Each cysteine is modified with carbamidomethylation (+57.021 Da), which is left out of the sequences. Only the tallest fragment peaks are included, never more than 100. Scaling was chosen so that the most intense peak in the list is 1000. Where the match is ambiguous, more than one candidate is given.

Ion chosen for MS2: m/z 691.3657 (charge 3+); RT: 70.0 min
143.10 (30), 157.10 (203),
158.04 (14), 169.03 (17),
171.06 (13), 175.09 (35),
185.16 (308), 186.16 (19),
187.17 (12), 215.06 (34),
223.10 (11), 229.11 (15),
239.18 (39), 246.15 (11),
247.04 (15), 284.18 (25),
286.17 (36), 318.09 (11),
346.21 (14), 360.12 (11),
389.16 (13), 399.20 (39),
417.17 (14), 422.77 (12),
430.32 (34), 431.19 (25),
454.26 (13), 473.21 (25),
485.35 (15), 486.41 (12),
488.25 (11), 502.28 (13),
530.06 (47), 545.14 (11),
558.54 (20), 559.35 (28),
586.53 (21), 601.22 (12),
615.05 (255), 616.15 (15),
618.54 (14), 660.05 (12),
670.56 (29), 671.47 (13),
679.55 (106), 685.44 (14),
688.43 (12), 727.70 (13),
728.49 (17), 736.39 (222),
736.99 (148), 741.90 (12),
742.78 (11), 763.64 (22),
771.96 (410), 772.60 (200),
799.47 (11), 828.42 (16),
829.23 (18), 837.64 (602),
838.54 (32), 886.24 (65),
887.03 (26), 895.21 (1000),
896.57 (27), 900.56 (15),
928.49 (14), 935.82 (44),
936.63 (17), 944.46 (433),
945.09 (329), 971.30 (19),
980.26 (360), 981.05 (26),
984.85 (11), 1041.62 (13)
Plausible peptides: {"IAVDMANEGLITREEAIAR": 0.99}
Modified residues: none | Calculated mass: 2071.0732 Da | Precursor error: +1.0 ppm | Share of listed intensity explained: 70% | Order not shown by the fragments: E8-G9, T12-E14, A16-A18
Assigned peaks:
y1: 175.09
y4: 430.32
y5: 559.35
y8^2+: 473.21
y10^2+: 586.53
y12^2+: 679.55
y13^2+: 736.39
y14^2+: 771.96
y15^2+: 837.64
y16^2+: 895.21
y17^2+: 944.46
y18^2+: 980.26
b2: 185.16
b3: 284.18
b4: 399.20
a2 or y1-H2O: 157.10
y11^2+ or b12^2+: 615.05

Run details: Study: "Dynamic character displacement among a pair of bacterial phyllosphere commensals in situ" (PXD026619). Organisms in this study: Rhizobium sp. Leaf68 and Sphingomonas sp. Leaf257. Cleavage enzyme: trypsin. Fragmentation: HCD; instrument: Orbitrap Fusion. Fragment masses are of low resolution, good to about 0.5 m/z.